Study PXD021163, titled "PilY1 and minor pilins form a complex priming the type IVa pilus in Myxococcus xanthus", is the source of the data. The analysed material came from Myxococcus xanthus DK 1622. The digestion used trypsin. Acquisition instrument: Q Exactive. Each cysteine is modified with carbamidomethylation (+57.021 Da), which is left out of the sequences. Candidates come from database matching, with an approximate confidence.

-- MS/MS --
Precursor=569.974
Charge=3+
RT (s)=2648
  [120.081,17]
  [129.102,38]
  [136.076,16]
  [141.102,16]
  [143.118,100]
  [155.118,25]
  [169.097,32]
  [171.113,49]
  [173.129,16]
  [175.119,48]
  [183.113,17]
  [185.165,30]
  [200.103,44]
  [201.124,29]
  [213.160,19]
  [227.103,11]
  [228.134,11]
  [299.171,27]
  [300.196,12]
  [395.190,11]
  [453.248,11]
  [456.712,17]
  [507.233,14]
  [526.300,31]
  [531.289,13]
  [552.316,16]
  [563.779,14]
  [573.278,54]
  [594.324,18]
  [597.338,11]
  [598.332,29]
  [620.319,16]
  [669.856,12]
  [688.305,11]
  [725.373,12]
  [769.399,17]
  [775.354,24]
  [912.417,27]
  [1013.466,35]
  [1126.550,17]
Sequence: AVAQVLLTHEDVQER 0.99
Mods: none | Chemical formula: C73H122N22O25 | Monoisotopic mass: 1706.8951 Da | Bond coverage: 9 of 14 | Species: Myxococcus xanthus
Peak labels: 175.119: y(1)+; 531.289: y(4)+; 775.354: y(6)+; 912.417: y(7)+; 456.712: y(7)++; 1013.466: y(8)+; 507.233: y(8)++; 1126.550: y(9)+; 563.779: y(9)++; 620.319: y(10)++; 669.856: y(11)++; 769.399: y(13)++; 171.113: b(2)+; 725.373: y(12)-NH3++; 143.118: a(2)+; 185.165: VL-CO internal; 200.103: AQ internal; 213.160: VL internal; 228.134: QV internal; 299.171: VAQ internal